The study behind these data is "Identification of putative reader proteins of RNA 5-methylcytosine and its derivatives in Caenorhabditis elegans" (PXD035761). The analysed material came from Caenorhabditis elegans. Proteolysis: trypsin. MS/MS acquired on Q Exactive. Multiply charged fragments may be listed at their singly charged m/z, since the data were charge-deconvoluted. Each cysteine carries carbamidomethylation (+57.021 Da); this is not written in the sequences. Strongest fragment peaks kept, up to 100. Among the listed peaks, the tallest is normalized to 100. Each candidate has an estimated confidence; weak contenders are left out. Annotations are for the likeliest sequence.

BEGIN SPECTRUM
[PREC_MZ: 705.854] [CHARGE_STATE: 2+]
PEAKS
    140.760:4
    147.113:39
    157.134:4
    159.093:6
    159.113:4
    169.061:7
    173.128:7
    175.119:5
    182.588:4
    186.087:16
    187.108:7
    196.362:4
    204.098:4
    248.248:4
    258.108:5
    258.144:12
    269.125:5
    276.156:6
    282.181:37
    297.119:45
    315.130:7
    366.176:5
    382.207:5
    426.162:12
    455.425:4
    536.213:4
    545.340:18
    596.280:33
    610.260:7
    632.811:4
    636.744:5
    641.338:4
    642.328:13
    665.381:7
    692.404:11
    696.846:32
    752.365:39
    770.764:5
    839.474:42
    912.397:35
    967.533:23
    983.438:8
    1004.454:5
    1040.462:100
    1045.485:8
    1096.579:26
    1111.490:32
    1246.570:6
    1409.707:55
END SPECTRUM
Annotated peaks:
- 147.113: y1+
- 276.156: y2+
- 545.340: y4+
- 692.404: y5+
- 839.474: y6+
- 967.533: y7+
- 1096.579: y8+
- 641.338: y10++
- 315.130: b3+
- 632.811: b10++
- 258.144: y2-H2O+
- 169.061: b2-H2O+
- 297.119: b3-H2O+
- 426.162: b4-H2O+
- 1004.454: b8-H2O+
- 1246.570: b10-H2O+
- 696.846: parent-H2O++
Candidate sequences:
- EGQEQFFRIEK (prob. 0.99)
Mods: none; Molecular formula: C63H95N17O20; Theoretical neutral mass: 1409.6939 Da; Share of listed intensity explained: 38%; Cleavages seen: 8 of 10; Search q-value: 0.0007; Protein match: Trifunctional enzyme subunit alpha, mitochondrial (ech-1.2, Q9GYT0); Position in protein: 140-150; Taxon: Caenorhabditis elegans; Observed mass: 1409.693 Da